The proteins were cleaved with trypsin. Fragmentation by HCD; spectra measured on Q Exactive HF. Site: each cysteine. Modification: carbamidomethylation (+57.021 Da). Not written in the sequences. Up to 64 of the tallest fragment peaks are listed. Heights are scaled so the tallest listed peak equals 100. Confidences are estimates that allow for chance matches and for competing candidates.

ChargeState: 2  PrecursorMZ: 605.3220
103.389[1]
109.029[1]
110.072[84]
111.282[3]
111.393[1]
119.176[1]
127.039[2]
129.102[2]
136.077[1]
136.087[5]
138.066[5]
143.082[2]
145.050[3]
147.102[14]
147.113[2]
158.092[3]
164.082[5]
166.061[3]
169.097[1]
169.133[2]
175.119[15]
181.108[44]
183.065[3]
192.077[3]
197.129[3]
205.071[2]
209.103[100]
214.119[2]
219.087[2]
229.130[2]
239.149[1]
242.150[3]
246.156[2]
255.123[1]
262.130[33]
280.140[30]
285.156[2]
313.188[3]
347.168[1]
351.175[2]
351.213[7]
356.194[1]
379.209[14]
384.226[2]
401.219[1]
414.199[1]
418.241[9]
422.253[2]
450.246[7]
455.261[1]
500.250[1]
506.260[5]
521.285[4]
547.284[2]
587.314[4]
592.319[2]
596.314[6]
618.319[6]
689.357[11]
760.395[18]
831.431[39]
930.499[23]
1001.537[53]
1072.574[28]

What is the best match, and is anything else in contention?
HAAVAAAAEATAR
Estimated probability: 99%

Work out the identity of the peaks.
m/z 209.103: b2
m/z 110.072: immonium H
m/z 1001.537: y11
m/z 181.108: a2
m/z 831.431: y9
m/z 262.130: b3-H2O
m/z 280.140: b3
m/z 1072.574: y12
m/z 930.499: y10
m/z 760.395: y8
m/z 175.119: y1
m/z 379.209: b4
m/z 689.357: y7
m/z 418.241: y4
m/z 351.213: a4
m/z 450.246: b5
m/z 618.319: y6
m/z 596.314: p-H2O^2
m/z 521.285: b6
m/z 158.092: y1-NH3
m/z 242.150: int(AAV)
m/z 313.188: int(AAVA)
m/z 547.284: y5
m/z 592.319: b7
m/z 246.156: y2
m/z 229.130: y2-NH3
m/z 143.082: int(AA)
m/z 214.119: int(AAA)
m/z 285.156: int(AAAA)
m/z 422.253: a5